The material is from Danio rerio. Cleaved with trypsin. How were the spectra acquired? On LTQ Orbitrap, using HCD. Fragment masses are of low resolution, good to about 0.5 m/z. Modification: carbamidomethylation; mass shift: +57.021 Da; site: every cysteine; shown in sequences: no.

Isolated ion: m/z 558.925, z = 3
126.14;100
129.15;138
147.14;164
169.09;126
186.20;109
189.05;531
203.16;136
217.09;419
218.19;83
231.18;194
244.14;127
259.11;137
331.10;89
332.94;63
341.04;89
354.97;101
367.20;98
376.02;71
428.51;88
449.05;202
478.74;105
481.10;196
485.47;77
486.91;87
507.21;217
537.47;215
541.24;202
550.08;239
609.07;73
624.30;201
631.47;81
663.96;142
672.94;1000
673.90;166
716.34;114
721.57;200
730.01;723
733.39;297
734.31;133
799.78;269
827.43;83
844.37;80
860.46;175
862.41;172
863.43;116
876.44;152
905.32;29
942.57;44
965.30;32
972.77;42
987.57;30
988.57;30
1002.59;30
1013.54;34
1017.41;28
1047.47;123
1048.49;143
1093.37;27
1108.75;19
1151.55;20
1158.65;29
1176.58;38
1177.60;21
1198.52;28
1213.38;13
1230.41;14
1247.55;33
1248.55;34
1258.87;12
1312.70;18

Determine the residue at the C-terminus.
Lysine (K)

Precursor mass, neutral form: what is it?
First m/z − 1.00728, then × 3: 1673.753 Da.

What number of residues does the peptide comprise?
A total of 15 residues.

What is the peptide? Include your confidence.
SENPAEGKEPESSWK
Conf.: 99%
Alternative assignments: nothing close

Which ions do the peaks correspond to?
147.14: y1 | 507.21: y4 | 733.39: y6 | 367.20: y6++ | 862.41: y7 | 1047.47: y9 | 1176.58: y10 | 1247.55: y11 | 624.30: y11++ | 672.94: y12++ | 449.05: y12+++ | 730.01: y13++ | 217.09: b2 | 331.10: b3 | 942.57: b9 | 129.15: y1-H2O | 716.34: y6-NH3 | 844.37: y7-H2O | 1158.65: y10-H2O | 663.96: y12-H2O++ | 189.05: a2 | 486.91: y8-H2O++ or y13+++ | 734.31: y6 iso1 | 863.43: y7 iso1 | 1177.60: y10 iso1

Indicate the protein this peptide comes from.
Sodium/potassium-transporting ATPase subunit beta (atp1b3a, Q8QHI1), residues 5 to 19.